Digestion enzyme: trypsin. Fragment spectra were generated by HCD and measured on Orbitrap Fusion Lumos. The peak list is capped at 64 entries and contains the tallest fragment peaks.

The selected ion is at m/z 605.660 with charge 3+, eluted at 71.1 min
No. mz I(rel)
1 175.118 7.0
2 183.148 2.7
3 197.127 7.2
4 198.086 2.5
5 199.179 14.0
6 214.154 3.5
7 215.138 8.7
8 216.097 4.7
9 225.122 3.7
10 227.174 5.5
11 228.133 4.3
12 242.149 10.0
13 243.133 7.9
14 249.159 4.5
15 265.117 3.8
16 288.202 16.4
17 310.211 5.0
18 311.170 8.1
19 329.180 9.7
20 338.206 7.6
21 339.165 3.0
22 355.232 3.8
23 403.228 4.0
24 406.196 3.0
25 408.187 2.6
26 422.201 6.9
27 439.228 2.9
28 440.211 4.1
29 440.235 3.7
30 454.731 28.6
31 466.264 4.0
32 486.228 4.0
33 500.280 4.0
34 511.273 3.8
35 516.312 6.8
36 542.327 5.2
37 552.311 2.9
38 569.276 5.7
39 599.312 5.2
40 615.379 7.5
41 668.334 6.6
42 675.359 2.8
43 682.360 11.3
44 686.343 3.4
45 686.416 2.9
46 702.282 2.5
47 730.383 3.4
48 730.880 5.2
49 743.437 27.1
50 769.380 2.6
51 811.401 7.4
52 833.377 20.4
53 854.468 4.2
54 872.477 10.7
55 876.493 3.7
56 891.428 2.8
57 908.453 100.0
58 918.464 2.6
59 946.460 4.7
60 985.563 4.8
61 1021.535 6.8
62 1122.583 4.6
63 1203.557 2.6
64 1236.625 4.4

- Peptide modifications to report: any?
  Yes, it has cyclisation to pyroglutamate on the N-terminus.

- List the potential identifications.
  [-17.0265]-QLIQLNTLPELEQHR
Confidence in the match: 0.99
Alternatives: none

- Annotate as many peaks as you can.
  y1 175.12, a2 197.13, NT-H2O internal 198.09, LI-CO internal 199.18, IQ-CO internal 214.15, TL internal 215.14, NT internal 216.10, b2 225.12, LI internal 227.17, LN internal 228.13, IQ internal 242.15, EL internal 243.13, a3 310.21, LNT-H2O internal 311.17, LNT internal 329.18, b3 338.21, LIQ internal 355.23, y3 440.24, y7^2 454.73, b4 466.26, y8^2 511.27, y4 569.28, y11^2 675.36, y5 682.36, y12-H2O^2 730.38, y12-NH3^2 730.88, y6 811.40, y7-NH3 891.43, y7 908.45, y8 1021.54, y9 1122.58, y10 1236.63

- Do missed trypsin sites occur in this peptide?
  None.

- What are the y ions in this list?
  y1, y3, y4, y5, y6, y7, y8, y9, y10 and y11.

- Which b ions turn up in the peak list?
  b2, b3 and b4.